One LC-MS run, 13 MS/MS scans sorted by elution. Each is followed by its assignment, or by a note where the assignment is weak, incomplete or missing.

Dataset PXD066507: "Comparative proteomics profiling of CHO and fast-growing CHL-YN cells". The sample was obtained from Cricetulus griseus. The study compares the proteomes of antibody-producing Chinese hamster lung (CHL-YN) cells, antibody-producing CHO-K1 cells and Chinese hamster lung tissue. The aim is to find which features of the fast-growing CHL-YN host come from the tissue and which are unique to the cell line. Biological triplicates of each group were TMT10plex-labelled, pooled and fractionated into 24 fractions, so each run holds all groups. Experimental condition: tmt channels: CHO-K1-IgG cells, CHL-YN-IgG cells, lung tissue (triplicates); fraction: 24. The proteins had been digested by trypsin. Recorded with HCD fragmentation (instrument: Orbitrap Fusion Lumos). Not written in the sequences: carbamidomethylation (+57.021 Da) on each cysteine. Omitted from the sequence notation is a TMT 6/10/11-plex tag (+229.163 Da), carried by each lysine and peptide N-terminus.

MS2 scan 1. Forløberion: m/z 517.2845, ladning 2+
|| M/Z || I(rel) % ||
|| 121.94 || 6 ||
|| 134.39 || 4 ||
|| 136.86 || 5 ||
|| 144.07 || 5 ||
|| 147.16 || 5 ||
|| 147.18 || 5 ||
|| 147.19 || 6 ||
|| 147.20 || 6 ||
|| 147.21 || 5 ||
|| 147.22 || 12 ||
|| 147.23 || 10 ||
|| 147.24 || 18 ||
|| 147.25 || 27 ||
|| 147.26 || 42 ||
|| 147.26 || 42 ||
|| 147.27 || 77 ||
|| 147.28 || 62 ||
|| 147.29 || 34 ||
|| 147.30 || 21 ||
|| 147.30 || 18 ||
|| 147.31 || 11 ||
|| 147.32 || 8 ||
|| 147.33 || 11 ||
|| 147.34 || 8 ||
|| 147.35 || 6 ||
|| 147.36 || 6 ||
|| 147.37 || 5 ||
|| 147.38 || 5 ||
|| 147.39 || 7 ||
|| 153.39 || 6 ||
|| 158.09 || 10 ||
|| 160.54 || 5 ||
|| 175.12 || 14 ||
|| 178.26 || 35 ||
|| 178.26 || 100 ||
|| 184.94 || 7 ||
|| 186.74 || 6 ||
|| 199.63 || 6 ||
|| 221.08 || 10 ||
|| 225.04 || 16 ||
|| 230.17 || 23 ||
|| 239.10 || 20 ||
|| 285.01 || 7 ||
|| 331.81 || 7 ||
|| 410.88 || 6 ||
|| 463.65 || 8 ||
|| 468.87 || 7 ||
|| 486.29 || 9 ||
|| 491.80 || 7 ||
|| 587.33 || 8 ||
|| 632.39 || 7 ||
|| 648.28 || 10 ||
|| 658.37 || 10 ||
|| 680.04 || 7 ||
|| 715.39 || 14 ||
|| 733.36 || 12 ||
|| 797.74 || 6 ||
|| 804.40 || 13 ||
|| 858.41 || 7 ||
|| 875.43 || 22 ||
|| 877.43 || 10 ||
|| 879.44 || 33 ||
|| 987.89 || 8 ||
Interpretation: AGQTAGGSR
Confidence: good, 85%
Close rivals: something else (speculative, 15%)
Modifications: only the fixed ones
Explained peaks:
| m/z | ion |
|---|---|
| 158.09 | y1-NH3 |
| 175.12 | y1 |
| 230.17 | whole tag |
| 486.29 | b3 |
| 587.33 | b4 |
| 658.37 | b5 |
| 715.39 | b6 |
| 733.36 | y8 |

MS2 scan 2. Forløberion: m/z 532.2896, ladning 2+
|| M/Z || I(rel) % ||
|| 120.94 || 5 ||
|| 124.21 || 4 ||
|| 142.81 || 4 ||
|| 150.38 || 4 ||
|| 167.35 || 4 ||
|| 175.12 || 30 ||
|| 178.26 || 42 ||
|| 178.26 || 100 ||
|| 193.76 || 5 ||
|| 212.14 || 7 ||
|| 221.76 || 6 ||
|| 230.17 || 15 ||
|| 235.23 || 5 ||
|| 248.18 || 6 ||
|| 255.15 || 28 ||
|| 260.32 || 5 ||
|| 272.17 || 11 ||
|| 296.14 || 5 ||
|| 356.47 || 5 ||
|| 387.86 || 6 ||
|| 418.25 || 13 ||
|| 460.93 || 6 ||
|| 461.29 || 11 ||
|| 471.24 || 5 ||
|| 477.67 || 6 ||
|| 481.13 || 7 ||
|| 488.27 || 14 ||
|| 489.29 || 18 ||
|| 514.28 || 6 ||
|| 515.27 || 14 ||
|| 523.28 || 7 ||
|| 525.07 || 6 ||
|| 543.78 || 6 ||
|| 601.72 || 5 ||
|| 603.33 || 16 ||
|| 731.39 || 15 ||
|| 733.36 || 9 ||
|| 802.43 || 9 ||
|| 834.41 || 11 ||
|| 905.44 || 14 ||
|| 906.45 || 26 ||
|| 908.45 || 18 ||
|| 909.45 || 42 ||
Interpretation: TSANQASR
Confidence: good, 95%
Modifications: only the fixed ones
Explained peaks:
| m/z | ion |
|---|---|
| 175.12 | y1 |
| 230.17 | whole tag |
| 418.25 | b2 |
| 461.29 | a3 |
| 489.29 | b3 |
| 523.28 | precursor-H2O^2+ |
| 603.33 | b4 |
| 731.39 | b5 |
| 733.36 | y7 |
| 802.43 | b6 |

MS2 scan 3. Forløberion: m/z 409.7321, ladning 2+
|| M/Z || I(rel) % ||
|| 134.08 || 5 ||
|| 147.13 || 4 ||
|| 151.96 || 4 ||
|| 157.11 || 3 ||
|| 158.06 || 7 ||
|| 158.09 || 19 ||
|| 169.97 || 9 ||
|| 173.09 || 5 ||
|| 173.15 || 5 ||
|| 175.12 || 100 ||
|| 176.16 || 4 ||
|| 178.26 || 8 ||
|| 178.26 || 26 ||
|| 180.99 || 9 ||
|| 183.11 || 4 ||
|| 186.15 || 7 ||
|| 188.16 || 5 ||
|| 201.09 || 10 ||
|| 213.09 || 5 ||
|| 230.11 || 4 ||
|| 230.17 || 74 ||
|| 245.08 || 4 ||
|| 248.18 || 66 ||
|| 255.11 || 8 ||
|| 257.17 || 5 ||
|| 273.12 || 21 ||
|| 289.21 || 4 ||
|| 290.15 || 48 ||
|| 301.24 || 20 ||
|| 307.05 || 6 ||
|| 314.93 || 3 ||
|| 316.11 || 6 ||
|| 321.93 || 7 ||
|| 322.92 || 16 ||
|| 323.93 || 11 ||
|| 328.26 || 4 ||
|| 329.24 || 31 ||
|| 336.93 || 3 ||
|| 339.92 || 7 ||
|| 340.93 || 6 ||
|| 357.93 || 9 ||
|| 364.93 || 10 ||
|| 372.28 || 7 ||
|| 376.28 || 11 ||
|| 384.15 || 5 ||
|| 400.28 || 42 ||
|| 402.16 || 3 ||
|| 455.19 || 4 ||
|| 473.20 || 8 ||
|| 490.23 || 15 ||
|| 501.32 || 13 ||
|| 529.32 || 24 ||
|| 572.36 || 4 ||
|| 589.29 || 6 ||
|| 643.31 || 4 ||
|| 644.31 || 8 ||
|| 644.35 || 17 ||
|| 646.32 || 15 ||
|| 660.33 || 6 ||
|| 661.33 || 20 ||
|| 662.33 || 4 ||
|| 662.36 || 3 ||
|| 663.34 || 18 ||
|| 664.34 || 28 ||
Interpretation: unknown

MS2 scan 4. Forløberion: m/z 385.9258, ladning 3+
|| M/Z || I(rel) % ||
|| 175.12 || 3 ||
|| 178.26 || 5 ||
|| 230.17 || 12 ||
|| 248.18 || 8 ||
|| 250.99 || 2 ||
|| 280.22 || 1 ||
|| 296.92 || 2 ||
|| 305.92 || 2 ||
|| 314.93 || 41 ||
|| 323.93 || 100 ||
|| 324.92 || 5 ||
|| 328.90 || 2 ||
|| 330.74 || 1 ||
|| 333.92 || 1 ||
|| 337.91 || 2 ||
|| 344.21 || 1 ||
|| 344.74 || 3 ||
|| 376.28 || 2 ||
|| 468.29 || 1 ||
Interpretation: unknown

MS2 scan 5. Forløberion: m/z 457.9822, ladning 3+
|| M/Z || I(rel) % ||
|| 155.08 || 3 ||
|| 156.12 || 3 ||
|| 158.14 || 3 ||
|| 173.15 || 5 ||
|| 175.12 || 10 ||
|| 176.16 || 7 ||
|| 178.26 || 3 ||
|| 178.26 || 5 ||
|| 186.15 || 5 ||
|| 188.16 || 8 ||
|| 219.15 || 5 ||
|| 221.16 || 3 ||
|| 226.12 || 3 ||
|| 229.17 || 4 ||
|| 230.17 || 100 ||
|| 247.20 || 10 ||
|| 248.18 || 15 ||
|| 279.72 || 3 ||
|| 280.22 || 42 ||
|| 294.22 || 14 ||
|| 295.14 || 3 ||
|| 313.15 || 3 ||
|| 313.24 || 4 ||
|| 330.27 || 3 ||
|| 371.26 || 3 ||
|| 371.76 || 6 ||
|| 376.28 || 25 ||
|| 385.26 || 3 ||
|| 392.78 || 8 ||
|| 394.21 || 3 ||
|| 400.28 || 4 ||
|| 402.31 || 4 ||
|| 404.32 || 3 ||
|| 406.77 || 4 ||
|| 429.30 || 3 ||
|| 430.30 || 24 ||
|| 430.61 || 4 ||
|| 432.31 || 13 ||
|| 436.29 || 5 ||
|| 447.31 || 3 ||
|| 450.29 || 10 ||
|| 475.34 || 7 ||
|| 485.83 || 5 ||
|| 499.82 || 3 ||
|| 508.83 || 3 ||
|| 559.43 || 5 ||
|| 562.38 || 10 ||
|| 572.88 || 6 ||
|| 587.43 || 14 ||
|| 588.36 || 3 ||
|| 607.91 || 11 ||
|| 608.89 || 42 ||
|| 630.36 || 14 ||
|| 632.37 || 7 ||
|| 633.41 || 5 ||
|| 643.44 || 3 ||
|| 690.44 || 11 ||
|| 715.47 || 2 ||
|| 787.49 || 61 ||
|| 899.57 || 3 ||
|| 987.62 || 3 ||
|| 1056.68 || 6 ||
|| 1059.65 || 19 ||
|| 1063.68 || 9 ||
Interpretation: KAAVPAK
Confidence: tentative, 40%
Close rivals: something else (tentative, 60%)
Explained peaks:
| m/z | ion |
|---|---|
| 230.17 | whole tag |
| 294.22 | b1^2+ |
| 376.28 | y1 |
| 429.30 | y2-H2O |
| 447.31 | y2 |
| 559.43 | a1 |
| 587.43 | b1 |
| 643.44 | y4 |

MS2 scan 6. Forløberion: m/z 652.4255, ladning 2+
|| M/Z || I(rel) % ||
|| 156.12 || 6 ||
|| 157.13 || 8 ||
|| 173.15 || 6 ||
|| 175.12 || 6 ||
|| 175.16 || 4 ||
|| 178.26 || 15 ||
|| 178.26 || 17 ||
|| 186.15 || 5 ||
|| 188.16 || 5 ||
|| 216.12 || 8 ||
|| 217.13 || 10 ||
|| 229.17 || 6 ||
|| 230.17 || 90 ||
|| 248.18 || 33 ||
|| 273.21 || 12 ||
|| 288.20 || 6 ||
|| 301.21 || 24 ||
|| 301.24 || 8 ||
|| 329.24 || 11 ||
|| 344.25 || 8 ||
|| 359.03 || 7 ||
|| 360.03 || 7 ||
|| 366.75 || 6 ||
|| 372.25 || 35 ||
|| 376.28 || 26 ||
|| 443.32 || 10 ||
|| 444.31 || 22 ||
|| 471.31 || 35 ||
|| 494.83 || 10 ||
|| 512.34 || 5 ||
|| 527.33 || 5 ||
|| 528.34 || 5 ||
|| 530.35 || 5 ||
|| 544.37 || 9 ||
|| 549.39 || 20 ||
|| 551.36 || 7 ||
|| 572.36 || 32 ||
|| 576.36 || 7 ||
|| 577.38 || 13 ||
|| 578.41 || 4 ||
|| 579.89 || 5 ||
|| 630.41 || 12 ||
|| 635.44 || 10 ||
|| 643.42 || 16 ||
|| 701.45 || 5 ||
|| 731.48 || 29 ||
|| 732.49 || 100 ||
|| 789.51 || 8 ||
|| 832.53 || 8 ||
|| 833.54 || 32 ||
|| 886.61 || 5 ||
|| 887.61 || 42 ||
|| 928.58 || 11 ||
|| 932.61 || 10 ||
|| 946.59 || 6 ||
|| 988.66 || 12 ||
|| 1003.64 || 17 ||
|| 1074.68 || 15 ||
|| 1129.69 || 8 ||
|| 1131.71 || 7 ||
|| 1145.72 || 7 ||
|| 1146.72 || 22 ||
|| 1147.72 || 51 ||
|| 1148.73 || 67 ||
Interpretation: AAVTLKSR
Confidence: tentative, 45%
Close rivals: something else (tentative, 55%)
Explained peaks:
| m/z | ion |
|---|---|
| 175.12 | y1 |
| 230.17 | whole tag |
| 273.21 | a1 |
| 301.21 | b1 |
| 344.25 | a2 |
| 366.75 | y4^2+ |
| 372.25 | b2 |
| 443.32 | a3 |
| 471.31 | b3 |
| 544.37 | a4 |
| 572.36 | b4 |
| 643.42 | precursor-H2O^2+ |
| 732.49 | y4 |
| 833.54 | y5 |
| 932.61 | y6 |
| 1003.64 | y7 |

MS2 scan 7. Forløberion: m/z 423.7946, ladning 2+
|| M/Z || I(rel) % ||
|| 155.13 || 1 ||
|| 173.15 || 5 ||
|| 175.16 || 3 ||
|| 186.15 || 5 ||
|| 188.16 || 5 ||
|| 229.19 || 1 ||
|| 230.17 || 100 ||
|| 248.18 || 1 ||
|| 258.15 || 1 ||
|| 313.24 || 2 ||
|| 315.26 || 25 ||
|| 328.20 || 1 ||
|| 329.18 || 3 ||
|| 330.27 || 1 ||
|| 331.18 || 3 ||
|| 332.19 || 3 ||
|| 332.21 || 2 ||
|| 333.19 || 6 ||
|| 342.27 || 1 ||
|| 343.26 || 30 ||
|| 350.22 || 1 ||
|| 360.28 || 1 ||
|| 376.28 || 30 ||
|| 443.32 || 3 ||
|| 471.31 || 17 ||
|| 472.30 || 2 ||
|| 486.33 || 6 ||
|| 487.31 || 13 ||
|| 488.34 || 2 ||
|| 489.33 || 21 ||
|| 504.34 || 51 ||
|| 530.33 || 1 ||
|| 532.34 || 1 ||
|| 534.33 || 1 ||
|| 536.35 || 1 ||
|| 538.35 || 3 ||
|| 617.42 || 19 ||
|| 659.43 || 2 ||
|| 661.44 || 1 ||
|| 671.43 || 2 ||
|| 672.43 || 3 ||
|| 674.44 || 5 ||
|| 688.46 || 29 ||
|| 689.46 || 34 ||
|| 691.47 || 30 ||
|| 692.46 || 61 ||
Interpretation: no peptide assigned

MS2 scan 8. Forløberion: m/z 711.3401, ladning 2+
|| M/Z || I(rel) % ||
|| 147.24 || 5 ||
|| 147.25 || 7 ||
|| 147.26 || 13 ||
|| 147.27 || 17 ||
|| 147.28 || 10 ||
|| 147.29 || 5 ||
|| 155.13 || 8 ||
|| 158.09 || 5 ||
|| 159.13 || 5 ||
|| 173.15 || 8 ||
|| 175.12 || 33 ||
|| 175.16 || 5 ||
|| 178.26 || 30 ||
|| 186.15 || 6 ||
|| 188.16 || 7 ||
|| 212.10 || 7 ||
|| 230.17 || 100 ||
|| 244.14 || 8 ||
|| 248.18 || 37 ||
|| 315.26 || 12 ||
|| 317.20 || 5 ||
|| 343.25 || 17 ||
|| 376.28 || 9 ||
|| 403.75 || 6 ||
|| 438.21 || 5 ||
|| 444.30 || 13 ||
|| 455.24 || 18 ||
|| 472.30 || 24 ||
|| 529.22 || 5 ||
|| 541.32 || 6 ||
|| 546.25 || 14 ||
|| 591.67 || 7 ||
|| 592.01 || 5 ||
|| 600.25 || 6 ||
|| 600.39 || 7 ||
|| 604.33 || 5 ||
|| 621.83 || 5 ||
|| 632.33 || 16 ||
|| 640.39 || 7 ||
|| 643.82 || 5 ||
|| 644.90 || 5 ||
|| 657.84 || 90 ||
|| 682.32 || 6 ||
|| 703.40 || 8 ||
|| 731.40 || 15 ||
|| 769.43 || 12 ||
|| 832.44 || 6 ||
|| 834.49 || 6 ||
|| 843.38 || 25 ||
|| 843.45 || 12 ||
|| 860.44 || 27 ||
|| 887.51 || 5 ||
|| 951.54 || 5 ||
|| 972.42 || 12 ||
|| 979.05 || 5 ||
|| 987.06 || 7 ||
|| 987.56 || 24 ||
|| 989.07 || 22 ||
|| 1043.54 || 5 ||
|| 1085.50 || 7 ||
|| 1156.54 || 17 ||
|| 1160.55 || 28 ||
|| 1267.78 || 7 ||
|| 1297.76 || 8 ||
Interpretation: not identified

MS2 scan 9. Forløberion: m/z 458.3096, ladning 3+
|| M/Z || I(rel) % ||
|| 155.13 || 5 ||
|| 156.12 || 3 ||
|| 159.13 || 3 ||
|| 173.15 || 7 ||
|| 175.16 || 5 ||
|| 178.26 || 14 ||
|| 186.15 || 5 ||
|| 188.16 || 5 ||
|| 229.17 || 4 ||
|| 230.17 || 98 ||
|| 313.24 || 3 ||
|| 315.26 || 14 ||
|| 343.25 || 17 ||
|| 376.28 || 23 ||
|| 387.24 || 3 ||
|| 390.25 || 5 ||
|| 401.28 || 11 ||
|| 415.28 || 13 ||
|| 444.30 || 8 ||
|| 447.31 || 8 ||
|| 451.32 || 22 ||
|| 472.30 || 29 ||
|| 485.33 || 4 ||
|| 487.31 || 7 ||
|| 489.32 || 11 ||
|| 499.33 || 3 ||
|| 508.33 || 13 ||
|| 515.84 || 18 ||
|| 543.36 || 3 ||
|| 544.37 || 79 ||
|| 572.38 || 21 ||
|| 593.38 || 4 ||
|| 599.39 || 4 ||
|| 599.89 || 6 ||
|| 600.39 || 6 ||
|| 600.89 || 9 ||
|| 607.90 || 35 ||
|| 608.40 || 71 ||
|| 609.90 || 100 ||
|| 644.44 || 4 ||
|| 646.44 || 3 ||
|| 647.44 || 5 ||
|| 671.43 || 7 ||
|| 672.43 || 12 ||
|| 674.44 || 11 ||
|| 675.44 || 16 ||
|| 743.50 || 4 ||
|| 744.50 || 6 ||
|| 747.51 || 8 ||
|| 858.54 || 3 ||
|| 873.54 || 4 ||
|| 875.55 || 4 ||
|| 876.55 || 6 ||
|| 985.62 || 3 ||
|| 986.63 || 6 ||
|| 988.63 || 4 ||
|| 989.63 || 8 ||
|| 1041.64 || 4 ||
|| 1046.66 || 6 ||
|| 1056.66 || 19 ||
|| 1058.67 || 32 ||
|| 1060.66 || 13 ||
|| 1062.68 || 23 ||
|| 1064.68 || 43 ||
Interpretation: no confident match

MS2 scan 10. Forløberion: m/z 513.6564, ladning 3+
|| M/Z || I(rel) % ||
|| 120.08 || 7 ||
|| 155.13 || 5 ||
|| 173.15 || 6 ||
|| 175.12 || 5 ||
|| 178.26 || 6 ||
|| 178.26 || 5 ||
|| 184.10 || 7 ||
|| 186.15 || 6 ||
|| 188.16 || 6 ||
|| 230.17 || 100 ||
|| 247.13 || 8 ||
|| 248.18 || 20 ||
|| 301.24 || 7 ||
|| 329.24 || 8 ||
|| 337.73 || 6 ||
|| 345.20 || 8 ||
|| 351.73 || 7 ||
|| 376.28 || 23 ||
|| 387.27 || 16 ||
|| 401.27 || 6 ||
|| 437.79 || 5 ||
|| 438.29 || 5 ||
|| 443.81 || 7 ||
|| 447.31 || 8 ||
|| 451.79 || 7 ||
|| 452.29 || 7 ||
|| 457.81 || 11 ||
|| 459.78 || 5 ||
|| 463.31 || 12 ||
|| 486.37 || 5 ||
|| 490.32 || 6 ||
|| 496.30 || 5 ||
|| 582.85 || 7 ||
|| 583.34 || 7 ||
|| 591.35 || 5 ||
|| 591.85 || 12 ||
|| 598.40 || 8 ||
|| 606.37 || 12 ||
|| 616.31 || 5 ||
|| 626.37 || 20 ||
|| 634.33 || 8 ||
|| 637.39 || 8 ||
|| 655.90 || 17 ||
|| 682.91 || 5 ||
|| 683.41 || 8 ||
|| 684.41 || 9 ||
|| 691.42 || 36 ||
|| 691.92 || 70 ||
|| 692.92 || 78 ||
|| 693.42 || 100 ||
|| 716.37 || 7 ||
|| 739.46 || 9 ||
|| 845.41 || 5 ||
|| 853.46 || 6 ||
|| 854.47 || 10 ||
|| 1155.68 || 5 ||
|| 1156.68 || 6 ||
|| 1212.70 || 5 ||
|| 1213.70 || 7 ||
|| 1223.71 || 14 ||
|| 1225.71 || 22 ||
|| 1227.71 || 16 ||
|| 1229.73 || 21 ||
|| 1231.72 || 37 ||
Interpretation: VKSEFNK
Confidence: good, 90%
Modifications: only the fixed ones
Explained peaks:
| m/z | ion |
|---|---|
| 120.08 | imm F |
| 230.17 | whole tag |
| 301.24 | a1 |
| 329.24 | b1 |
| 376.28 | y1 |
| 387.27 | b3^2+ |
| 451.79 | b4^2+ |
| 452.29 | b4^2+ 13C |
| 490.32 | y2 |
| 637.39 | y3 |
| 853.46 | y5 |

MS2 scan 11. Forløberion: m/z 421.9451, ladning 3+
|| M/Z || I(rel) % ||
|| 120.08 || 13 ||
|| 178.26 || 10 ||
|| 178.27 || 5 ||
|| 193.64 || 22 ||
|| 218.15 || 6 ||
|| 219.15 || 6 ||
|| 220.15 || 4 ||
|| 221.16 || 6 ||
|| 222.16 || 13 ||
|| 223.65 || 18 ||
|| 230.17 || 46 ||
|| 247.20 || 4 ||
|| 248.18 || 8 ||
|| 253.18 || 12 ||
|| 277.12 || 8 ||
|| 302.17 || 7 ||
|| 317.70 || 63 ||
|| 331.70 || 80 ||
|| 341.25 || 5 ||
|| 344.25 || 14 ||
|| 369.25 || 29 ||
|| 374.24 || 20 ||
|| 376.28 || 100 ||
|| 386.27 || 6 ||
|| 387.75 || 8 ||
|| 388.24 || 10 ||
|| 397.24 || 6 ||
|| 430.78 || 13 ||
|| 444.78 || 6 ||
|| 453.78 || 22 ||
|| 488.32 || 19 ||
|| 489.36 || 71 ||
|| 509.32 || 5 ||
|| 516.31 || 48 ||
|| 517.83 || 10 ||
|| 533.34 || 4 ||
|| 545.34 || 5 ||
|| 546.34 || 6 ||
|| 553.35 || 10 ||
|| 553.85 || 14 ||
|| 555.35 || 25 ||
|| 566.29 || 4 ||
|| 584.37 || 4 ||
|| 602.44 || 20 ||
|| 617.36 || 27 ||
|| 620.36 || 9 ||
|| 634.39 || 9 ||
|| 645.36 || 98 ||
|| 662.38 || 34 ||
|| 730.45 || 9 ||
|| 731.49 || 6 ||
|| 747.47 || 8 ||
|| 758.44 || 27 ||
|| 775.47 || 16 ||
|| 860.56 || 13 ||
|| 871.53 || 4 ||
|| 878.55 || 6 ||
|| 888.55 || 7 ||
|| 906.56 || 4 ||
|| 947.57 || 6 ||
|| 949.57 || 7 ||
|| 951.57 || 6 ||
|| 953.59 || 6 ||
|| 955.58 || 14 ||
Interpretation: no confident match

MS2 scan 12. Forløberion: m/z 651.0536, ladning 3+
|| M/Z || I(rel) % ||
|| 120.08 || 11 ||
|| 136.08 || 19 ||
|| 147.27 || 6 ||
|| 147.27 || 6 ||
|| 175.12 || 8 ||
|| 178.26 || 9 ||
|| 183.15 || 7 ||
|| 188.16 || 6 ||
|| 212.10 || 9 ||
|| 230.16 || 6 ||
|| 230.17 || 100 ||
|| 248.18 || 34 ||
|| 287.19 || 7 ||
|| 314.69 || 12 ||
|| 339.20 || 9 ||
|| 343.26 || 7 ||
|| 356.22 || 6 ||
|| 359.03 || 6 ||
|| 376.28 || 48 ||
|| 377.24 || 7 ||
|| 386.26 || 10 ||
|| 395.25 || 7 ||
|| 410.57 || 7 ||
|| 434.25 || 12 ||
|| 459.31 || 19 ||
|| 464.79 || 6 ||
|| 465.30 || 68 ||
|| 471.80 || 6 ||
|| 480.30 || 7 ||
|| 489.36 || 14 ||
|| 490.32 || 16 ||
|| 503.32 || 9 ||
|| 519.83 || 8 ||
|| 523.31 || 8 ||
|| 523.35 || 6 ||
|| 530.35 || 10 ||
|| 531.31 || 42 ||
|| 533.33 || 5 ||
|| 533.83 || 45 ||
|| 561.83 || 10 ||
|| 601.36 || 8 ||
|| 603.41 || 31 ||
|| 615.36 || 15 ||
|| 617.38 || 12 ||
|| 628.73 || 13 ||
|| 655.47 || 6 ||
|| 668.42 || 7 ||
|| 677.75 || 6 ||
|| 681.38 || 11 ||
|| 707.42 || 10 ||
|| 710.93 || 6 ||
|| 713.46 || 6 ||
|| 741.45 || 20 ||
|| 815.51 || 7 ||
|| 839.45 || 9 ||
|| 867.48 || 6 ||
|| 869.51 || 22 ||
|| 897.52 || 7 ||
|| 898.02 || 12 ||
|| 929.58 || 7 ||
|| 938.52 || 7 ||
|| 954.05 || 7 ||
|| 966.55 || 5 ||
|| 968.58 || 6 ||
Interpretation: no reliable match

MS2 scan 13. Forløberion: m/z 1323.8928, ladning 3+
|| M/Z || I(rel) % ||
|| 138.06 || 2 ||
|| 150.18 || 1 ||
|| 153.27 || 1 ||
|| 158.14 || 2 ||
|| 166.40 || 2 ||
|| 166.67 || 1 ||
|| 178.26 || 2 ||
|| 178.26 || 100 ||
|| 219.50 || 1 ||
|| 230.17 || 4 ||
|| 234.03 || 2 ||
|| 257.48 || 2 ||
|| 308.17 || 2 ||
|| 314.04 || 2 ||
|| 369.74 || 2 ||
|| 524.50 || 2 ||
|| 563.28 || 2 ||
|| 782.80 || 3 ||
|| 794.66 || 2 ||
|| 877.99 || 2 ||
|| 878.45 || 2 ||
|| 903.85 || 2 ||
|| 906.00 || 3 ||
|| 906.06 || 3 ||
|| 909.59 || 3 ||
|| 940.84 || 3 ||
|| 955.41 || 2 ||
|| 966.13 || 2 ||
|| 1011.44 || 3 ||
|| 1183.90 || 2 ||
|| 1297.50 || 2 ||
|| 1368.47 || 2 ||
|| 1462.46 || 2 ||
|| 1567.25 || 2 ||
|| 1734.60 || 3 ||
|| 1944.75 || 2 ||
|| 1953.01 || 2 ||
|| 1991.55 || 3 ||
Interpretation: no reliable match